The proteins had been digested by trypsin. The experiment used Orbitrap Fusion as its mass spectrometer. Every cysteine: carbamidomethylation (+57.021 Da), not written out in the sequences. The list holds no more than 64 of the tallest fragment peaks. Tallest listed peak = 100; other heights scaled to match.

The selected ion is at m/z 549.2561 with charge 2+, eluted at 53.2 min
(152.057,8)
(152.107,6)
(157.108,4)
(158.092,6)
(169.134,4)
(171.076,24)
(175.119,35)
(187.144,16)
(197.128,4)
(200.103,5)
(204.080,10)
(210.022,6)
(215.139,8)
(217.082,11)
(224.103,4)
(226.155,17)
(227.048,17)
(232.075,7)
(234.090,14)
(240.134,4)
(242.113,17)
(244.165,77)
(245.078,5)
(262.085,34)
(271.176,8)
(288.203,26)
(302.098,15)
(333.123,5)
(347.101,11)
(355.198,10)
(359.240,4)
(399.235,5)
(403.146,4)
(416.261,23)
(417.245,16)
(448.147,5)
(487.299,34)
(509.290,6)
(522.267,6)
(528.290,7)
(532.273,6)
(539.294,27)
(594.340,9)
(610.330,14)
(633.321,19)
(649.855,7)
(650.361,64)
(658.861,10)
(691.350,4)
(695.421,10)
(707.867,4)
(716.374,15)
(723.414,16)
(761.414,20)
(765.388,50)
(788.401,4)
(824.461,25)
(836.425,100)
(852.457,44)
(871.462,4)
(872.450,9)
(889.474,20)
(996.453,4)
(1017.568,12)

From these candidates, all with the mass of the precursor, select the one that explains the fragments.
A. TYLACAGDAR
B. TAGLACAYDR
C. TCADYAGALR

Answer C: TCADYAGALR. How many b and y ions match? 2 for A, 2 for B and 12 for C.

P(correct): 99%
Matched peaks:
836.43	y8
650.36	y6
765.39	y7
175.12	y1
487.30	y5
262.09	b2
288.20	y2
416.26	y4
234.09	a2
347.10	CAD internal
204.08	CA-CO internal
271.18	y2-NH3
232.08	CA internal
158.09	y1-NH3
399.24	y4-NH3
200.10	AGA internal
448.15	b4
333.12	b3
996.45	y9
359.24	y3
157.11	y1-H2O
Probably mixed in: LTDEGLKQKTDELR (3+), giving b2 215.14, y3 417.25, y4 532.27, y5 633.32, y6 761.41, y7 889.47, y8 1017.57